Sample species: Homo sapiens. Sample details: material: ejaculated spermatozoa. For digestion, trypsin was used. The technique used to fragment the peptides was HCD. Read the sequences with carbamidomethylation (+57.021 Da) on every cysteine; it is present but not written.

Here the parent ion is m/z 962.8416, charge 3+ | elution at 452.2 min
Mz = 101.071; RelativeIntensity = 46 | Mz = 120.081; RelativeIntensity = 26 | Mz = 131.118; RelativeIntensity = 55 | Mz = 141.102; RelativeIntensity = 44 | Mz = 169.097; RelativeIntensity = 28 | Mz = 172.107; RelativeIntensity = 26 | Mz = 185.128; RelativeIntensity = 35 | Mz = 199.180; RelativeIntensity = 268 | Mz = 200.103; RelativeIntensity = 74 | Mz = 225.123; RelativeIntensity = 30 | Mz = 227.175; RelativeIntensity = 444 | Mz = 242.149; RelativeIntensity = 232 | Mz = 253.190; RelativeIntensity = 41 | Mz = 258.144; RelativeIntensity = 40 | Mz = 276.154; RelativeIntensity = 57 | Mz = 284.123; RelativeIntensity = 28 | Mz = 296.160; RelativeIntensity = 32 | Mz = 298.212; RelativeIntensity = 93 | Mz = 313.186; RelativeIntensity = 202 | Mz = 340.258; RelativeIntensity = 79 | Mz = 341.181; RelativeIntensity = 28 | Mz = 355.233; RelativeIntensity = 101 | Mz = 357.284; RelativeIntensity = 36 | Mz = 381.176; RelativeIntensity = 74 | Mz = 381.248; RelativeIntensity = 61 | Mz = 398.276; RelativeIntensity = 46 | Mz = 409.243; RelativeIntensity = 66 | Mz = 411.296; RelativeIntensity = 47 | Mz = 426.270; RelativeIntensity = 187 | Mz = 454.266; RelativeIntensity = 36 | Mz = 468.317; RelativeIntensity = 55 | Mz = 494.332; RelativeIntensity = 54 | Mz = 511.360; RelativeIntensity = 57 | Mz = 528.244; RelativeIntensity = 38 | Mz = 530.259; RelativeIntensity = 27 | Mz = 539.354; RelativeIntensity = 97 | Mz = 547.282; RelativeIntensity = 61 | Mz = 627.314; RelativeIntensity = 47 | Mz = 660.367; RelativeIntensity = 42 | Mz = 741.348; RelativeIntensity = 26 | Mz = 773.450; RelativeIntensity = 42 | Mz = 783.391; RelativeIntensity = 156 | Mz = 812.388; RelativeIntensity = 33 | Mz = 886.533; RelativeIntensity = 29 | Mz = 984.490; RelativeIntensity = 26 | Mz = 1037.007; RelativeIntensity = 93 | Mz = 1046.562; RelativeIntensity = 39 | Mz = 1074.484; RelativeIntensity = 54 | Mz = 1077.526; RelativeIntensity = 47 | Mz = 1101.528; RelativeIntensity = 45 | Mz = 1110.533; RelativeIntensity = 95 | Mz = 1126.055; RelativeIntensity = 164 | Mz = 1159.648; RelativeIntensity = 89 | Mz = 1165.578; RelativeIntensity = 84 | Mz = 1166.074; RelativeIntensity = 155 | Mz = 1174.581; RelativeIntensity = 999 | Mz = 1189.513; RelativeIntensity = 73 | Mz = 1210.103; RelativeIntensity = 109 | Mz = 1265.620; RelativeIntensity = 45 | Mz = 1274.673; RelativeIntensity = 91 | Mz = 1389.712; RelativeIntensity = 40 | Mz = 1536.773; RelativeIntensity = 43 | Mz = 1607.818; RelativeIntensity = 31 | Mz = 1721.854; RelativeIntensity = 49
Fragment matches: 1174.581 (y20++), 227.175 (b2+), 199.180 (a2+), 242.149 (int LQ), 313.186 (int LQA), 426.270 (int LLQA), 1126.055 (y19++), 1166.074 (y20-NH3++), 1210.103 (y21++), 355.233 (int LLQ), 539.354 (b5+), 1274.673 (y10+), 1159.648 (y9+), 1165.578 (y20-H2O++), 340.258 (b3+), 381.176 (int PPGE), 200.103 (int QA), 547.282 (y4+), 511.360 (a5+), 276.154 (y2+), 468.317 (b4+), 1721.854 (y14+), 1077.526 (y18++), 627.314 (int PPGEFV), 101.071 (immonium Q), 1265.620 (y22-NH3++), 141.102 (int AP-CO), 1536.773 (y12+), 660.367 (y5+), 773.450 (y6+), 258.144 (y2-H2O+), 1389.712 (y11+), 1046.562 (y8+), 528.244 (int PPGEF), 1607.818 (y13+), 886.533 (y7+), 284.123 (int PGE), 169.097 (int AP), 530.259 (y4-NH3+), 984.490 (y16++), 172.107 (int QA-CO), 120.081 (immonium F)
Assignment: LLLQAPPGEFVNAFDDLCLLIRDEK [99%]
Explained intensity: 78% | Bonds covered: 19 of 24